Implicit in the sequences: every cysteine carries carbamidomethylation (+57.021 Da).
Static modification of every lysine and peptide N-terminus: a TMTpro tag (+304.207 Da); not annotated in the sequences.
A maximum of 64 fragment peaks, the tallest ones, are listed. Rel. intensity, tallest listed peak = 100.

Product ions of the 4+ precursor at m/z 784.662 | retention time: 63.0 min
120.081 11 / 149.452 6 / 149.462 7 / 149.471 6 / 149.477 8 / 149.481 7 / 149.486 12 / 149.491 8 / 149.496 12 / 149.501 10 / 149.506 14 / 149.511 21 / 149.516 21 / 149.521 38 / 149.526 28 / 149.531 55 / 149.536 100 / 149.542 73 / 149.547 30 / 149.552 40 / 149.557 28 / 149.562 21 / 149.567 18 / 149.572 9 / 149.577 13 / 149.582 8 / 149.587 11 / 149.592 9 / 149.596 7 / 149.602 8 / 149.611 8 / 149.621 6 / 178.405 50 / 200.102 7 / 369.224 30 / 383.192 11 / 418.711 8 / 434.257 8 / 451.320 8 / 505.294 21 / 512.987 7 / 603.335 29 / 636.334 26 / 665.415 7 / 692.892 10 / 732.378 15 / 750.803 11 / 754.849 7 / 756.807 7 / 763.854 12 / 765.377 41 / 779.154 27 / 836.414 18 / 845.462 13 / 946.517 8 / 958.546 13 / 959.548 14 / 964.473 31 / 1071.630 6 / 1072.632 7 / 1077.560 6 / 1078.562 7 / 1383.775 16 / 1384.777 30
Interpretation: EAMEAQIQNFGQTPSQLLIEPHPPR
P(correct): 99%
Mods: only the fixed ones | Explained intensity: 27% | Cleavages seen: 14 of 24 | From protein: Neurobeachin (NBEA, Q8NFP9) | Species: Homo sapiens
Fragment annotation: imm(F) (120.081) | y3 (369.224) | b1 (434.257) | b2 (505.294) | y5 (603.335) | b3 (636.334) | y6 (732.378) | b4 (765.377) | b5 (836.414) | y7 (845.462) | y8 (958.546) | y8 13C (959.548) | b6 (964.473) | y9 (1071.630) | y9 13C (1072.632) | b7 (1077.560) | b7 13C (1078.562) | y12 (1383.775)

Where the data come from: The sample was sourced from Homo sapiens. The proteins were cleaved with trypsin. Instrument = Orbitrap Fusion Lumos; fragmentation = HCD.